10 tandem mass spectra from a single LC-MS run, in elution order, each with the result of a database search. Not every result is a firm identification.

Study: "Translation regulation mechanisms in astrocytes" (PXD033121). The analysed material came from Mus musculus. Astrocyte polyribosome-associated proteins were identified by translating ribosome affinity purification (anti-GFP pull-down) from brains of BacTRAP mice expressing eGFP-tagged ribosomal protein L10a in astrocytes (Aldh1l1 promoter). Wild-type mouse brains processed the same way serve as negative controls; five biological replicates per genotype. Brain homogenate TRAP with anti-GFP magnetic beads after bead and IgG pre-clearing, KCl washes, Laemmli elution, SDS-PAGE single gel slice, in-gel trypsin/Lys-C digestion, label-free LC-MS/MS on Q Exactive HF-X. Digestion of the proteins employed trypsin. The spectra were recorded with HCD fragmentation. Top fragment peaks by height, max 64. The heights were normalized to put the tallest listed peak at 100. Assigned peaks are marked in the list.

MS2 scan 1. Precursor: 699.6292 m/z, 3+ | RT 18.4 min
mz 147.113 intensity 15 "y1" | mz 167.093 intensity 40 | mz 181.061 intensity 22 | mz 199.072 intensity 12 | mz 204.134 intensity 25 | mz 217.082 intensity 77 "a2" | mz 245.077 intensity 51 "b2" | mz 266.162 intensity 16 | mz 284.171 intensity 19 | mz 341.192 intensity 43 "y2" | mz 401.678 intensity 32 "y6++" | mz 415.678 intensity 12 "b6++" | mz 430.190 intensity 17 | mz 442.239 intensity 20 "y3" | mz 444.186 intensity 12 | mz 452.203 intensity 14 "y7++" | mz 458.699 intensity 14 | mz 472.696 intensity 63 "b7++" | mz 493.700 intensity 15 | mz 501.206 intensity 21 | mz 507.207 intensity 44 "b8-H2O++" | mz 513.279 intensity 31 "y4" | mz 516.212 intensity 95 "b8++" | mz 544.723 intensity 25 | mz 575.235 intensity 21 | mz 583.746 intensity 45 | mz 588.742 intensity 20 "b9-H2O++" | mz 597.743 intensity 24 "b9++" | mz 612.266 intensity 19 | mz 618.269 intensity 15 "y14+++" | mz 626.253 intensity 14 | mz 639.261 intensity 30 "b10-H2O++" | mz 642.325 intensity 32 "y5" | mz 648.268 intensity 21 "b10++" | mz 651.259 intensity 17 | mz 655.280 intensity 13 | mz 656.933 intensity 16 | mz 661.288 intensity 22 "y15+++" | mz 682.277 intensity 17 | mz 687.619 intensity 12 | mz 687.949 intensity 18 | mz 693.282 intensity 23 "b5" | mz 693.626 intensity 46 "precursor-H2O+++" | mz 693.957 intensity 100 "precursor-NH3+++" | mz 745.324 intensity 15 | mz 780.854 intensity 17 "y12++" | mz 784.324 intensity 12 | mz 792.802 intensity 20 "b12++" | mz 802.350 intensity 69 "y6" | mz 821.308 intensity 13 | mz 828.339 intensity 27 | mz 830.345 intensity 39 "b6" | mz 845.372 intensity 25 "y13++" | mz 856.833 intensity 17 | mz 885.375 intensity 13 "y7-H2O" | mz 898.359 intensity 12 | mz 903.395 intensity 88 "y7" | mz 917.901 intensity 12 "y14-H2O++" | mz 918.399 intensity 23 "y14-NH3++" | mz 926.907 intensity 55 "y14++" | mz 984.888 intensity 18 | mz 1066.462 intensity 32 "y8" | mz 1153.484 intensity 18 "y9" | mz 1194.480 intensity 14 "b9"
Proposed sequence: DEYERHNSYTC(cam)EATH(cam)K - toss-up, 55% or DEYERHNSYTC(cam)EATHK(cam) - long shot, 15%

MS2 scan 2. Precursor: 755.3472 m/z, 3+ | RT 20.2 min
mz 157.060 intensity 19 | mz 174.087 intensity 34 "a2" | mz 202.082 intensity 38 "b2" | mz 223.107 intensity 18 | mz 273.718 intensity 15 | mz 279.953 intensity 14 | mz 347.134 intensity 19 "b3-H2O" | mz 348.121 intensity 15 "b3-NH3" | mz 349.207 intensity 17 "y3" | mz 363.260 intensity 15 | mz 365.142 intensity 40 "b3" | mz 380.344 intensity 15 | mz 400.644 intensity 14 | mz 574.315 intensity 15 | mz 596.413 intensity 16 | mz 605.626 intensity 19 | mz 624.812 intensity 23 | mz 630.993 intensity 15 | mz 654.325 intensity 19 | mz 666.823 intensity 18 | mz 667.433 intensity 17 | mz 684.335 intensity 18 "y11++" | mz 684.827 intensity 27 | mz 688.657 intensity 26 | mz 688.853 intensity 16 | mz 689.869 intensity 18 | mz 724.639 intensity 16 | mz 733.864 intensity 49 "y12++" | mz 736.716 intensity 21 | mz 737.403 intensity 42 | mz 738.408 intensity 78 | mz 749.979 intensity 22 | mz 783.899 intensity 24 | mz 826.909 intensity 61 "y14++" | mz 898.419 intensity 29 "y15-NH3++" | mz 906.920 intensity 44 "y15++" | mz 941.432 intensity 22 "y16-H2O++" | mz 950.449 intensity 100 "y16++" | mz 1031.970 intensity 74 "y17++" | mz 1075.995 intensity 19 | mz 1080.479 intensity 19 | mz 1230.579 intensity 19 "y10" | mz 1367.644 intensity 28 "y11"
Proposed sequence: NSYSC(cam)SVVHEGLH(cam)NHHTTK - long shot, 10% or NSYSC(cam)SVVHEGLHNH(cam)HTTK - long shot, 10% or NSYSC(cam)SVVHEGLHNHH(cam)TTK - long shot, 10% or NSYSC(cam)SVVHE(cam)GLHNHHTTK - long shot, 10%

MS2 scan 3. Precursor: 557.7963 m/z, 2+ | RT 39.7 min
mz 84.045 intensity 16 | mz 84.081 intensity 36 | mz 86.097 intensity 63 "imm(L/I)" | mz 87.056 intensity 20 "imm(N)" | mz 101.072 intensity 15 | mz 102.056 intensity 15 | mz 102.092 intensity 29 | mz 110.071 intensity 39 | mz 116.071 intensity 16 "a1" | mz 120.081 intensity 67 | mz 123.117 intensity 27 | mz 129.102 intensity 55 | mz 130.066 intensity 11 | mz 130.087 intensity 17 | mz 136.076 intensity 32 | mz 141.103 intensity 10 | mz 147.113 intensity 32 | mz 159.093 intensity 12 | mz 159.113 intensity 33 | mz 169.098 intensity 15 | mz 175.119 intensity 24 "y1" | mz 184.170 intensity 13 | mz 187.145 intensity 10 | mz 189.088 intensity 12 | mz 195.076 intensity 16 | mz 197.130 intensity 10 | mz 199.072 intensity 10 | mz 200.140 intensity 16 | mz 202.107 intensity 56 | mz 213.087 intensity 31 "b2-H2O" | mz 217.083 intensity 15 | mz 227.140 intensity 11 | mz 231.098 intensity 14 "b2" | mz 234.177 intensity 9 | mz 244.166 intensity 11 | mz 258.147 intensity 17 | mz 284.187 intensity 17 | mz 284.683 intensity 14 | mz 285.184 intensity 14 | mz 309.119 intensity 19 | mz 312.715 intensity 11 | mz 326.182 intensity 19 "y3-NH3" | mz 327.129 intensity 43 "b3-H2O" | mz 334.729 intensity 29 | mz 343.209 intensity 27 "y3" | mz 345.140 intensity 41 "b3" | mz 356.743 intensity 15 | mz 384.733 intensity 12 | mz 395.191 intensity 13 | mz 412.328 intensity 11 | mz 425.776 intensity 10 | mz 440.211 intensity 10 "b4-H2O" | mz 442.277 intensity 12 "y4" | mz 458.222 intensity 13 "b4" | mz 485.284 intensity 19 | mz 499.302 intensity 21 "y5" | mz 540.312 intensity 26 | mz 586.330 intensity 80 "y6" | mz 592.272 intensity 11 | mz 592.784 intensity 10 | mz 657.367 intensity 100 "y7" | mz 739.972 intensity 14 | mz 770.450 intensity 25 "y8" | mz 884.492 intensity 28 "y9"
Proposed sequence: (ac)-TSNLASGVPAR - very likely, 85%
Intensity explained: 39%
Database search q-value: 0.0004

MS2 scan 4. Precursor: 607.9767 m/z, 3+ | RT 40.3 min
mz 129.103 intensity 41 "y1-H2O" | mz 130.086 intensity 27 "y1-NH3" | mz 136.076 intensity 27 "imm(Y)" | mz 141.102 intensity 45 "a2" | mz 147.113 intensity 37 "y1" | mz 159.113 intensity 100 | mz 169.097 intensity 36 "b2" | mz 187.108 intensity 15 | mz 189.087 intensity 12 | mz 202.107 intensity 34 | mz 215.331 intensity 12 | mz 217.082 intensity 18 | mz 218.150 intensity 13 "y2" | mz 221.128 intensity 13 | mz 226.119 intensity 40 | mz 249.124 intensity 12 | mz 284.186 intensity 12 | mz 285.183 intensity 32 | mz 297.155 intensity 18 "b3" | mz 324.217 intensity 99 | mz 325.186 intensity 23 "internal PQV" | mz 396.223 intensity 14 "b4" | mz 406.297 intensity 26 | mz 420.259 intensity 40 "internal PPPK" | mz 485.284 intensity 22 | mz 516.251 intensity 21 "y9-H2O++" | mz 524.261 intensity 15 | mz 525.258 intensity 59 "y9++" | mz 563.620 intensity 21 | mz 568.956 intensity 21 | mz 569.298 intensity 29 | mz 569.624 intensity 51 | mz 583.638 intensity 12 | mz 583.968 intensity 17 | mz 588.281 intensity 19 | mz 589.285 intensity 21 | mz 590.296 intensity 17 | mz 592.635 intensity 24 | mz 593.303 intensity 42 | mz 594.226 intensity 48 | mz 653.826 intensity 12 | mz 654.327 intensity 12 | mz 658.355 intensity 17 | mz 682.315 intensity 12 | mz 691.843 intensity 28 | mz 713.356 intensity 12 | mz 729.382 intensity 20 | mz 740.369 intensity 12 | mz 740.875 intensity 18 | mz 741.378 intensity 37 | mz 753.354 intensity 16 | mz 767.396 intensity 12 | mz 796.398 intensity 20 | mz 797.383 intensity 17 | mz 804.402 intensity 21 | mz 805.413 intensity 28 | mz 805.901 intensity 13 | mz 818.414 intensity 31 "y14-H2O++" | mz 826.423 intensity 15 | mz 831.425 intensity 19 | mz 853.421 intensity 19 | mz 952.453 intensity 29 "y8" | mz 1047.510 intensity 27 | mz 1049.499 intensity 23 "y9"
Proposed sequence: APQVYTIPPPKEQMAK + an aluminium ion in place of three protons (+23.958 Da) (site open) - toss-up, 40%

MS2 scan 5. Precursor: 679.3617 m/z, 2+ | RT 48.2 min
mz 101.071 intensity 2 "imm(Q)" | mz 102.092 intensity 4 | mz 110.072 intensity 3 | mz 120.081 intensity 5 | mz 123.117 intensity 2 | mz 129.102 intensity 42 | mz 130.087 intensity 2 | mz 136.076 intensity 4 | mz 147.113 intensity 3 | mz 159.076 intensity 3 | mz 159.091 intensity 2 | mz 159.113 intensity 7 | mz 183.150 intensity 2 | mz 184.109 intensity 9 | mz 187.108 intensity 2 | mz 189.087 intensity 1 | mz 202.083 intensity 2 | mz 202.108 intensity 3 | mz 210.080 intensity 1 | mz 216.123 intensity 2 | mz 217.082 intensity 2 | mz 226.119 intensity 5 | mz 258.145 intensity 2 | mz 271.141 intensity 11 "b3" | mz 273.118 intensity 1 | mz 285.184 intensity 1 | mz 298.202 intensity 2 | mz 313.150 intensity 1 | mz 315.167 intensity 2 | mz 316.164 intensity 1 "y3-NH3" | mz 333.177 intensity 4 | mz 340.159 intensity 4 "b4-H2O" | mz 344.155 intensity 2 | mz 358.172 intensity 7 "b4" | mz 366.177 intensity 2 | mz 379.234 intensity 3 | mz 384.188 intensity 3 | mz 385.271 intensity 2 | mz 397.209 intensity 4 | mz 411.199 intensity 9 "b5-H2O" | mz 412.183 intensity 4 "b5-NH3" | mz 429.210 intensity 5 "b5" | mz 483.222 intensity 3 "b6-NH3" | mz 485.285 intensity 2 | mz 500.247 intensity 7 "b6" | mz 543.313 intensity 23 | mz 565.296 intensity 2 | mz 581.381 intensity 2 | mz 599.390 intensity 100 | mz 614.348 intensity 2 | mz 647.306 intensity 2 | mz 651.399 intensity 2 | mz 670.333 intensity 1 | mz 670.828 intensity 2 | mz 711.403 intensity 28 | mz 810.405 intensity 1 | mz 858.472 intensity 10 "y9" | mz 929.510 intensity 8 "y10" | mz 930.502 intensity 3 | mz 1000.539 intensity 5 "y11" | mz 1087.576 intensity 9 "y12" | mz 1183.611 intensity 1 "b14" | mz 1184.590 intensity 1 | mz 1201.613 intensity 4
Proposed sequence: AQASAAPKAGTATGR - likely, 65%

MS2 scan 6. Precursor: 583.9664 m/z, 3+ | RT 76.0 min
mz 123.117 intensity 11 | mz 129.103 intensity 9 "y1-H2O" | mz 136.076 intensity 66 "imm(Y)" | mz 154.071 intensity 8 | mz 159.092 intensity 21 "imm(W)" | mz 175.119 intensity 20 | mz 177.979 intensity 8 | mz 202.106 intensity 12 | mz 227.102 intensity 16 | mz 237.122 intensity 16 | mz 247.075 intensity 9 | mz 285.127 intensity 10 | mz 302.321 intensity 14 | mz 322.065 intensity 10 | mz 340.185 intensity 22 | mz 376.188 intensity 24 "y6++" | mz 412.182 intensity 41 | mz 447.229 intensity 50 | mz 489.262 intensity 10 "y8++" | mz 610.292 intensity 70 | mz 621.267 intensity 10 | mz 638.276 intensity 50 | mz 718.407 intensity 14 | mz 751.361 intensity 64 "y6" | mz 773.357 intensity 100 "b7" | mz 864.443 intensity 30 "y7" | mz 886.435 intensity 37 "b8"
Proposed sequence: YKGHTADLLDLSW(ox)SK - long shot, 35%

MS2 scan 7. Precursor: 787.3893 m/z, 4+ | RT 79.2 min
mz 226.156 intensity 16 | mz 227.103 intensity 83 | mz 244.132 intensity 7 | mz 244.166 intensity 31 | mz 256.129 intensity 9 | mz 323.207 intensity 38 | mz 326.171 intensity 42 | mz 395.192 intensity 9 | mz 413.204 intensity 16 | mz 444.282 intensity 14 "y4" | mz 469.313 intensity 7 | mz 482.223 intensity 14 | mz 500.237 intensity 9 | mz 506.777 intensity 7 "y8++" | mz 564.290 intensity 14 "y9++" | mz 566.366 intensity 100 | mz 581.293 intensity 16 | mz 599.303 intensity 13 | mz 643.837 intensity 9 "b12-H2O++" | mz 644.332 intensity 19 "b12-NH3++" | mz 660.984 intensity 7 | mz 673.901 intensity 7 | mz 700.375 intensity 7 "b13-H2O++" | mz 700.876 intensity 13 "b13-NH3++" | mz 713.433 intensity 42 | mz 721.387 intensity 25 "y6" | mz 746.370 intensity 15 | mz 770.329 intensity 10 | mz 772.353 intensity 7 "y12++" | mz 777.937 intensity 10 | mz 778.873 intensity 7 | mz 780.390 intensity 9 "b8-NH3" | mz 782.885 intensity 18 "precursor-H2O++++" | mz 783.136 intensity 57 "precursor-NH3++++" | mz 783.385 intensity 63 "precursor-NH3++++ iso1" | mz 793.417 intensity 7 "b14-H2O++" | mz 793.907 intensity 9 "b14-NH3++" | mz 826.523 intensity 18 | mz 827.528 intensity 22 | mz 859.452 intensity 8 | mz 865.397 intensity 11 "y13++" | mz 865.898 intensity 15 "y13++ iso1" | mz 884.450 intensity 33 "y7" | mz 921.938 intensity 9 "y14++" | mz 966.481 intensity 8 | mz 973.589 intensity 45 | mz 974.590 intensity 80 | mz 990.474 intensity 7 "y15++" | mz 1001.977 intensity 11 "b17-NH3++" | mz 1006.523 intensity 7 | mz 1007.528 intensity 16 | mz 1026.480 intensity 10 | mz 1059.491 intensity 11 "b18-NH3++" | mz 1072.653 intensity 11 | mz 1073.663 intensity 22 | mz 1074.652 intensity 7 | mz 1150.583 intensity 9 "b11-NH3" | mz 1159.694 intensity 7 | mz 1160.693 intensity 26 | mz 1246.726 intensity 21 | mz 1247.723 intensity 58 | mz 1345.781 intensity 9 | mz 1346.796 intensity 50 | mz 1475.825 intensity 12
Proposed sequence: QPSGKGLEWLAHIWWN(deam)DDKYYNPSLK - likely, 80%

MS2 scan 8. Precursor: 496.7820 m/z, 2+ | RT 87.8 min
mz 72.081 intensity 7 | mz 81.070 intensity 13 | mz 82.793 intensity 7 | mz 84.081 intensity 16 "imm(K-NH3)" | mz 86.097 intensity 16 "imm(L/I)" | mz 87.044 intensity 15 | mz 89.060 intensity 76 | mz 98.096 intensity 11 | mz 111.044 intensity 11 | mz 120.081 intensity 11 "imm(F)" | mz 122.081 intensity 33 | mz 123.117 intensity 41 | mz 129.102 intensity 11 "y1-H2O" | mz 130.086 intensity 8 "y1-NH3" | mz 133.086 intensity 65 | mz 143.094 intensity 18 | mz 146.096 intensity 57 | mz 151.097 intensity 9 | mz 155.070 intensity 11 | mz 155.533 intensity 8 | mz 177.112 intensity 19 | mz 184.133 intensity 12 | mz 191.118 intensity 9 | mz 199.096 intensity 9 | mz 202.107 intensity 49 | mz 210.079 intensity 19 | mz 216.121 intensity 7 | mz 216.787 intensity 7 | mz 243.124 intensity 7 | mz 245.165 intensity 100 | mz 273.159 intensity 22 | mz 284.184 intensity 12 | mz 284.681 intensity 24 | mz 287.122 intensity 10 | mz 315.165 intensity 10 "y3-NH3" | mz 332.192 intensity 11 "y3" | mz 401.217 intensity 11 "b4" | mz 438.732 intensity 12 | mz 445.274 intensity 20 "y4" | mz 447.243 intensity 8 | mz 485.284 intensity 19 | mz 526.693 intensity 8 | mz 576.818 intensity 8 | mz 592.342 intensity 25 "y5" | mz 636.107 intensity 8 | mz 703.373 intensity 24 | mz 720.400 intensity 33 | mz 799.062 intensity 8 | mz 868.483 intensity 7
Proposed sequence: KANSFLGQK - toss-up, 40%

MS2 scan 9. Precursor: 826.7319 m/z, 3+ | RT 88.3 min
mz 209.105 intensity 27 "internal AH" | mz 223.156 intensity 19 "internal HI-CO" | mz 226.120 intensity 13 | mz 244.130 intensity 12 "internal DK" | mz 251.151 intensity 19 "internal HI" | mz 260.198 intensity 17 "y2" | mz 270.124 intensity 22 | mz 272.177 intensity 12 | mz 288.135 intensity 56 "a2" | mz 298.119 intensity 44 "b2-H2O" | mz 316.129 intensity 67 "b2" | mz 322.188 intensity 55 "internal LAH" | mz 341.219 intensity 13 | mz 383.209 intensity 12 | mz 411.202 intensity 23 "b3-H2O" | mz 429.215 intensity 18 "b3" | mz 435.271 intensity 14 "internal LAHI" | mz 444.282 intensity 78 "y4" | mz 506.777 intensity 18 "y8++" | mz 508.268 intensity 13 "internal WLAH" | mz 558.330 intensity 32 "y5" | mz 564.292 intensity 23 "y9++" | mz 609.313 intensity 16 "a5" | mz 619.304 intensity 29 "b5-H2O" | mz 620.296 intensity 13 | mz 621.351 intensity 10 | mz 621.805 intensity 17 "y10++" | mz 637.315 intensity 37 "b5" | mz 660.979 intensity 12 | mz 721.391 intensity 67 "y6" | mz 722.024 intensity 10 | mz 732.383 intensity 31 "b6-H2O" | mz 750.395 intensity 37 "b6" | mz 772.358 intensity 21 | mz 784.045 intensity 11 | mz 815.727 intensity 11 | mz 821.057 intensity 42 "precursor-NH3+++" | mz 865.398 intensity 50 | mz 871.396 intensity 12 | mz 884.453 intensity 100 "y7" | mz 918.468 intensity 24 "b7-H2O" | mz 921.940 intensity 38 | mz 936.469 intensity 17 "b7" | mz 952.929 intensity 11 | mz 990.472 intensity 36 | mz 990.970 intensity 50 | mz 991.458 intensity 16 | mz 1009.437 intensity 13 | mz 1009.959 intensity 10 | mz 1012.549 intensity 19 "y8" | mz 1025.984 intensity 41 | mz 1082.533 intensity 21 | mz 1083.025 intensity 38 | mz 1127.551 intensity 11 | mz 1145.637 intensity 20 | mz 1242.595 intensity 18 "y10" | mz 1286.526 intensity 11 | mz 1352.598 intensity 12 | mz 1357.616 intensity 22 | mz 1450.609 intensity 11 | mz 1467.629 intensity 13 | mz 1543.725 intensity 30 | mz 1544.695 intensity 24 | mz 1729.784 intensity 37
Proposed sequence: EWLAHIWWNDDKYYNPSLK - near certain, 99%
Intensity explained: 59%
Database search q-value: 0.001

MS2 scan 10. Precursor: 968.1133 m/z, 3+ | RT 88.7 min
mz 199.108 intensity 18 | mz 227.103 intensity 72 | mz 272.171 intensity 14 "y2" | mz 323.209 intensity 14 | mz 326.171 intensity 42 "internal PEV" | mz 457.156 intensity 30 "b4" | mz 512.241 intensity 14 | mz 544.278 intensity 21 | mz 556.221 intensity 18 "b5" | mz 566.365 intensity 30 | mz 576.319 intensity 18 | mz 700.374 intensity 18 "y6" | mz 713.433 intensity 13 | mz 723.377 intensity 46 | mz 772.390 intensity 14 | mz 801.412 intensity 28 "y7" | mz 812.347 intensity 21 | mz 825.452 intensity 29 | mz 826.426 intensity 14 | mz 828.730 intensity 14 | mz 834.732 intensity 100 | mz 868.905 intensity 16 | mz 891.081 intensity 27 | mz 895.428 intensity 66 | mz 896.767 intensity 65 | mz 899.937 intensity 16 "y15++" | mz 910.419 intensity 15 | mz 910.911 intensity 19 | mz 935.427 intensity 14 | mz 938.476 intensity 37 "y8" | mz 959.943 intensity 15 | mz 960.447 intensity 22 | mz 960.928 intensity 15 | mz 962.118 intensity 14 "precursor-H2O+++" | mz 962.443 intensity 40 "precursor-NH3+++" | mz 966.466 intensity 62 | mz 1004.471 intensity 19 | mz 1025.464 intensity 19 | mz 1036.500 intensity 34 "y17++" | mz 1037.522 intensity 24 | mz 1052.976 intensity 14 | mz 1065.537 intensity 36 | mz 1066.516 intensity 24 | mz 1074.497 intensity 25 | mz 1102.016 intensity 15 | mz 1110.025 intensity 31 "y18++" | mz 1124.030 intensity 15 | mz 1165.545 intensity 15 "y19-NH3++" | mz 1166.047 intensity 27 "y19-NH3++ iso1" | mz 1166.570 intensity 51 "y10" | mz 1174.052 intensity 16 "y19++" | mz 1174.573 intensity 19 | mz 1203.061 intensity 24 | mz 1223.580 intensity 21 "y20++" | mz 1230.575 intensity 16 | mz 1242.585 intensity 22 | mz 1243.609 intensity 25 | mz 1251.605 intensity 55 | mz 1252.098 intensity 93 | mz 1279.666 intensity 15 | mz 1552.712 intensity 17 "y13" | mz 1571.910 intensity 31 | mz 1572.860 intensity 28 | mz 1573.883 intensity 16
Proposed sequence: DDPEVQFSWFVDD(cam)VEVHTAQTQPR - long shot, 20% or DDPEVQFSWFVD(cam)DVEVHTAQTQPR - long shot, 20%